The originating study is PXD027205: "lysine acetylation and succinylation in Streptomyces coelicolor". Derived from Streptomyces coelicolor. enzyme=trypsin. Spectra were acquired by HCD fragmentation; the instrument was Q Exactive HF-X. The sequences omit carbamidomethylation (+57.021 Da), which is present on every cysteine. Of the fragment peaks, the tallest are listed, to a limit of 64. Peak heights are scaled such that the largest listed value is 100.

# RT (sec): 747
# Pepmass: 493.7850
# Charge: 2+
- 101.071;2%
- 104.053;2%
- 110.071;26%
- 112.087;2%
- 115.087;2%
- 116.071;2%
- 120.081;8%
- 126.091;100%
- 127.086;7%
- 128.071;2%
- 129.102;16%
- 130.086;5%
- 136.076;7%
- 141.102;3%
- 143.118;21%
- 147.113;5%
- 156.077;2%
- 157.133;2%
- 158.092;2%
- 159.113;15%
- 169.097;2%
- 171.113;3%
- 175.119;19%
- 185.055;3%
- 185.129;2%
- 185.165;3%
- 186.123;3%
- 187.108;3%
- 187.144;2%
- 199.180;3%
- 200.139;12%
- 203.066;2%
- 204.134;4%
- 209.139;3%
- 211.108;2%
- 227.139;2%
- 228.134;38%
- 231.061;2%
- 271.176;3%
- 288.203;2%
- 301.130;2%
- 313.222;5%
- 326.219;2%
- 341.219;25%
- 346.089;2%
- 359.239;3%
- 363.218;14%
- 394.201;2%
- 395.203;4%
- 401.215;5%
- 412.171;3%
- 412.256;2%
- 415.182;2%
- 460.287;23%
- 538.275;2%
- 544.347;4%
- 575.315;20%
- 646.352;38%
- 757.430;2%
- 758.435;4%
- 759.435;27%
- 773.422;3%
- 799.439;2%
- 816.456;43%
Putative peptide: K(ac)GLADTALR
Confidence in the match: very strong
Close rivals: none close
Bond coverage: 8 of 8
Protein: DNA-directed RNA polymerase subunit beta' (rpoC, Q8CJT1)
Protein's organism: Streptomyces coelicolor
Precursor neutral mass: 985.555 Da
Order taken from the database: none
Ion assignments: immonium K(ac)-NH3 126.091, y8 816.456, y6 646.352, b2 228.134, y7 759.435, b3 341.219, y4 460.287, a1 143.118, y5 575.315, y1 175.119, a2 200.139, a3 313.222, y3 359.239, y2-NH3 271.176, internal-GL 171.113, internal-LA 185.129, y2 288.203, immonium R-NH3 112.087, b2-NH3 211.108, y1-NH3 158.092, internal-LA-CO 157.133, b4 412.256